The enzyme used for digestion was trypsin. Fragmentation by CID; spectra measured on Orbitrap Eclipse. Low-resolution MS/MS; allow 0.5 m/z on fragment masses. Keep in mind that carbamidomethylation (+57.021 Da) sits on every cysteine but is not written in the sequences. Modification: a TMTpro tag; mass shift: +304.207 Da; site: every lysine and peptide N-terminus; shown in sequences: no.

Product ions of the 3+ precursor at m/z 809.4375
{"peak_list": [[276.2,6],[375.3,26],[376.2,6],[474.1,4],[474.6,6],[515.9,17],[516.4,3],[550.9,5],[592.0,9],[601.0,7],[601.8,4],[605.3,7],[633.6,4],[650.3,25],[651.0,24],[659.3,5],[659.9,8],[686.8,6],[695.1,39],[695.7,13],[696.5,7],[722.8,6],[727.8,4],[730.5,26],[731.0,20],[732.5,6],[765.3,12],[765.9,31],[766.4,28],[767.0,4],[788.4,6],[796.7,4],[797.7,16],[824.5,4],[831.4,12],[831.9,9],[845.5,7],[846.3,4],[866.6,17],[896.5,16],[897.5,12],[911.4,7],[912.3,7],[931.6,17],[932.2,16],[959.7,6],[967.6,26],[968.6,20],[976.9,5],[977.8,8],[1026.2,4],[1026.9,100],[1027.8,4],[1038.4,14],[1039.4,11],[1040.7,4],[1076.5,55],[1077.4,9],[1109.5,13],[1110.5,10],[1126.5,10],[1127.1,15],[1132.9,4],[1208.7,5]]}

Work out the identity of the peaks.
276.2 is y2 +TR; 375.3 is y3 +V; 765.3 is y6 +CMV; 896.5 is y7 +M; 967.6 is y8 +A; 1038.4 is y9 +A; 1109.5 is y10 +A; 1208.7 is y11 +V; 1026.2 is y20^2; 633.6 is b4; 732.5 is b5 +V; 845.5 is b6 +L; 959.7 is b7 +N; 515.9 is b8^2 +A; 659.9 is b11^2 +STV; 695.1 is b12^2 +A; 730.5 is b13^2 +A; 765.9 is b14^2 +A; 831.4 is b15^2 +M; 911.4 is b16^2 +C; 1026.9 is b18^2 +MV; 1076.5 is b19^2 +V; 1126.5 is b20^2 +T; 601.0 is b10-18^2; 650.3 is b11-18^2; 931.6 is a7; 968.6 is y8 isotope; 1039.4 is y9 isotope; 1110.5 is y10 isotope

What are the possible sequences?
* ALGSVLNASTVAAAMCMVVTR, probability 99%

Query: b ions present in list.
b4, b5, b6, b7, b8, b11, b12, b13, b14, b15, b16, b18, b19 and b20.

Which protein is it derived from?
RNA-binding protein Ro60 (RO60, O08848), residues 385 to 405.